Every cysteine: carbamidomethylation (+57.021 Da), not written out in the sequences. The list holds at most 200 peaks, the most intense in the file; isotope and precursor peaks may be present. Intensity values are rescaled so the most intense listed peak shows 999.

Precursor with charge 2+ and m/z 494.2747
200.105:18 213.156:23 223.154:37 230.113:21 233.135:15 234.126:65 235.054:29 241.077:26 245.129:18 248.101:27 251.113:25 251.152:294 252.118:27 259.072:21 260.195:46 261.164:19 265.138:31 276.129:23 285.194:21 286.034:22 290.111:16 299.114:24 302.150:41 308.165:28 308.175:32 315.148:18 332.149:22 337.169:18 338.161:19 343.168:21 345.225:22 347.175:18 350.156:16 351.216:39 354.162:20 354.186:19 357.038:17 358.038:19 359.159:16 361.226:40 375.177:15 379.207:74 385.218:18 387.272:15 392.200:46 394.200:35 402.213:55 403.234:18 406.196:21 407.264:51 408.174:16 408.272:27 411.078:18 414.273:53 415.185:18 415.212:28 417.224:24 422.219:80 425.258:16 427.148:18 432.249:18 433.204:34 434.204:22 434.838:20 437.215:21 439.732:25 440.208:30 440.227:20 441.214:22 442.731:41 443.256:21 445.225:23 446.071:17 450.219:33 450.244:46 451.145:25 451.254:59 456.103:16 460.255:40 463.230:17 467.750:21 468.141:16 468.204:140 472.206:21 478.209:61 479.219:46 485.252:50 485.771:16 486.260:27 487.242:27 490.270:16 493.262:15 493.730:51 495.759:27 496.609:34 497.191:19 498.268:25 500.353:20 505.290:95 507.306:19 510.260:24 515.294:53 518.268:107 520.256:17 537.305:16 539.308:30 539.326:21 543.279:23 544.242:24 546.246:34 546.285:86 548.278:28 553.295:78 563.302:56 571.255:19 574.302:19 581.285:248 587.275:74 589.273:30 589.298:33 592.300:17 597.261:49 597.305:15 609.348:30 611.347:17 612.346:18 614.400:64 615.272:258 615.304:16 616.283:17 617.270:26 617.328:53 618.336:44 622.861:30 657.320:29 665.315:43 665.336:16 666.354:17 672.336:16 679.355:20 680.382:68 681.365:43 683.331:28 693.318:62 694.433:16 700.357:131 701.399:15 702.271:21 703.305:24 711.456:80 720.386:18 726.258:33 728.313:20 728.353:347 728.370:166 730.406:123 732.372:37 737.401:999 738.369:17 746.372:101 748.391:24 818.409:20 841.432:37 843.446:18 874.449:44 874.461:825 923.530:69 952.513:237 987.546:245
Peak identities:
y2 +LK 260.195
y3 +F 407.264
y5 +AM 609.348
y6 +A 680.382
y7 +G 737.401
y8 +H 874.461
b2 +LH 251.152
b3 +G 308.175
b4 +A 379.207
b5 +A 450.244
b6 +M 581.285
b7 +F 728.353
b8 +L 841.432
y7-NH3 720.386
b2-H2O 233.135
a2 223.154
a4 351.216
a7 700.357
parent-NH3(2+) 485.771
parent 987.546
int. MFL 392.200
Ranking:
- LHGAAMFLK - 99%
Molecular formula: C46H74N12O10S | Calculated mass: 986.5372 Da | Precursor mass error: -2.3 ppm | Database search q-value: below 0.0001 | From protein: HipB-family transcriptional regulator (CCNA_02755, A0A0H3CBD7) | Protein positions: 58-66 | Order taken from the database: none

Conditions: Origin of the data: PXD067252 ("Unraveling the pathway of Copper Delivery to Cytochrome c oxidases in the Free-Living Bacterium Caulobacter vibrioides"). This one is from Caulobacter vibrioides NA1000. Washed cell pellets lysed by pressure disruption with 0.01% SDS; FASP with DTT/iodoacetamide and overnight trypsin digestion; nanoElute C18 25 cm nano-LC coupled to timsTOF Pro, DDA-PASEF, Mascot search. Sample conditions: strain: NA1000; material: whole cells. The proteins underwent trypsin digestion. Data acquired on timsTOF Pro.